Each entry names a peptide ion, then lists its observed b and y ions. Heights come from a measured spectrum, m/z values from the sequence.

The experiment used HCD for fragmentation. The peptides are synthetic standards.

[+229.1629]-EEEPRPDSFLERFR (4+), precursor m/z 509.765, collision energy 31
- {"mz": 175.1190, "i": 20} <y1>
- {"mz": 239.6479, "i": 30} <y3 2+>
- {"mz": 359.2128, "i": 20} <b1>
- {"mz": 435.7296, "i": 20} <b5 2+>
- {"mz": 473.9212, "i": 999} <y11 3+>
- {"mz": 477.7614, "i": 100} <y7 2+>
- {"mz": 488.2554, "i": 70} <b2>
- {"mz": 516.9354, "i": 30} <y12 3+>
- {"mz": 541.7694, "i": 60} <b7 2+>
- {"mz": 559.9496, "i": 20} <y13 3+>
- {"mz": 572.2914, "i": 20} <b12 3+>
- {"mz": 583.8013, "i": 90} <y9 2+>
- {"mz": 585.2855, "i": 40} <b8 2+>
- {"mz": 617.2980, "i": 360} <b3>
- {"mz": 658.8196, "i": 50} <b9 2+>
- {"mz": 715.3617, "i": 10} <b10 2+>
- {"mz": 779.8830, "i": 10} <b11 2+>

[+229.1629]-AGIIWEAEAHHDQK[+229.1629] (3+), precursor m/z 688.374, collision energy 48
- {"mz": 301.2073, "i": 160} <b1>
- {"mz": 358.2288, "i": 529} <b2>
- {"mz": 376.2757, "i": 310} <y1>
- {"mz": 378.7137, "i": 100} <y4 2+>
- {"mz": 447.2432, "i": 20} <y5 2+>
- {"mz": 471.3128, "i": 999} <b3>
- {"mz": 504.3343, "i": 440} <y2>
- {"mz": 584.3969, "i": 849} <b4>
- {"mz": 619.3613, "i": 360} <y3>
- {"mz": 756.4202, "i": 170} <y4>
- {"mz": 770.4763, "i": 260} <b5>
- {"mz": 893.4791, "i": 30} <y5>
- {"mz": 899.5188, "i": 250} <b6>
- {"mz": 970.5559, "i": 120} <b7>
- {"mz": 1099.5985, "i": 80} <b8>
- {"mz": 1170.6356, "i": 20} <b9>

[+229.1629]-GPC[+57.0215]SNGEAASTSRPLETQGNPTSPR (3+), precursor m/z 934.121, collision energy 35
- {"mz": 175.1190, "i": 333} <y1>
- {"mz": 272.1717, "i": 333} <y2>
- {"mz": 287.1917, "i": 500} <b1>
- {"mz": 359.2037, "i": 166} <y3>
- {"mz": 544.2751, "i": 166} <b3>
- {"mz": 557.3042, "i": 333} <y5>
- {"mz": 745.3500, "i": 166} <b5>
- {"mz": 752.8542, "i": 500} <b13 2+>
- {"mz": 802.3715, "i": 166} <b6>
- {"mz": 922.4439, "i": 500} <b16 2+>
- {"mz": 931.4141, "i": 500} <b7>
- {"mz": 957.4749, "i": 500} <y9>
- {"mz": 972.9678, "i": 166} <b17 2+>
- {"mz": 1002.4512, "i": 166} <b8>
- {"mz": 1073.4883, "i": 333} <b9>
- {"mz": 1086.5175, "i": 166} <y10>
- {"mz": 1122.5293, "i": 500} <b20 2+>
- {"mz": 1257.5856, "i": 333} <y24 2+>
- {"mz": 1265.0955, "i": 166} <b23 2+>
- {"mz": 1296.6543, "i": 999} <y12>
- {"mz": 1313.6218, "i": 166} <b24 2+>

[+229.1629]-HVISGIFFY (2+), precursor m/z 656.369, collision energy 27
- {"mz": 182.0812, "i": 110} <y1>
- {"mz": 329.1496, "i": 430} <y2>
- {"mz": 362.2212, "i": 250} <b5 2+>
- {"mz": 367.2291, "i": 30} <b1>
- {"mz": 418.7632, "i": 729} <b6 2+>
- {"mz": 466.2975, "i": 80} <b2>
- {"mz": 476.2180, "i": 70} <y3>
- {"mz": 492.2974, "i": 549} <b7 2+>
- {"mz": 579.3816, "i": 160} <b3>
- {"mz": 666.4136, "i": 70} <b4>
- {"mz": 723.4351, "i": 470} <b5>
- {"mz": 836.5192, "i": 999} <b6>
- {"mz": 983.5876, "i": 859} <b7>
- {"mz": 1130.6560, "i": 70} <b8>

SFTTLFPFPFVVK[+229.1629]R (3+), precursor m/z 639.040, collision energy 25
- {"mz": 235.1077, "i": 120} <b2>
- {"mz": 336.1554, "i": 50} <b3>
- {"mz": 437.2031, "i": 20} <b4>
- {"mz": 487.8211, "i": 30} <y6 2+>
- {"mz": 550.2871, "i": 40} <b5>
- {"mz": 561.3553, "i": 30} <y7 2+>
- {"mz": 609.8817, "i": 989} <y8 2+>
- {"mz": 683.4158, "i": 999} <y9 2+>
- {"mz": 697.3555, "i": 20} <b6>
- {"mz": 739.9579, "i": 270} <y10 2+>
- {"mz": 790.4818, "i": 250} <y11 2+>
- {"mz": 841.0056, "i": 310} <y12 2+>
- {"mz": 974.6348, "i": 20} <y6>
- {"mz": 1218.7560, "i": 10} <y8>

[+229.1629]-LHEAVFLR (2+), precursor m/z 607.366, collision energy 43
- {"mz": 175.1190, "i": 949} <y1>
- {"mz": 288.2030, "i": 110} <y2>
- {"mz": 340.7001, "i": 999} <b4 2+>
- {"mz": 343.2543, "i": 509} <b1>
- {"mz": 390.2343, "i": 160} <b5 2+>
- {"mz": 435.2714, "i": 100} <y3>
- {"mz": 436.2429, "i": 60} <y7 2+>
- {"mz": 463.7685, "i": 20} <b6 2+>
- {"mz": 480.3132, "i": 380} <b2>
- {"mz": 534.3398, "i": 80} <y4>
- {"mz": 605.3770, "i": 470} <y5>
- {"mz": 609.3558, "i": 480} <b3>
- {"mz": 680.3929, "i": 649} <b4>
- {"mz": 734.4196, "i": 220} <y6>
- {"mz": 779.4613, "i": 330} <b5>
- {"mz": 871.4785, "i": 310} <y7>
- {"mz": 926.5297, "i": 100} <b6>
- {"mz": 1039.6138, "i": 100} <b7>

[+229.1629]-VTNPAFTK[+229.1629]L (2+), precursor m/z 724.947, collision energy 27
- {"mz": 329.2386, "i": 999} <b1>
- {"mz": 430.2863, "i": 400} <b2>
- {"mz": 489.3598, "i": 120} <y2>
- {"mz": 544.3292, "i": 879} <b3>
- {"mz": 590.4075, "i": 230} <y3>
- {"mz": 641.3820, "i": 50} <b4>
- {"mz": 659.4002, "i": 889} <b8 2+>
- {"mz": 712.4191, "i": 170} <b5>
- {"mz": 737.4759, "i": 180} <y4>
- {"mz": 808.5130, "i": 70} <y5>
- {"mz": 859.4875, "i": 130} <b6>
- {"mz": 905.5658, "i": 689} <y6>
- {"mz": 960.5352, "i": 50} <b7>
- {"mz": 1019.6087, "i": 230} <y7>
- {"mz": 1120.6564, "i": 480} <y8>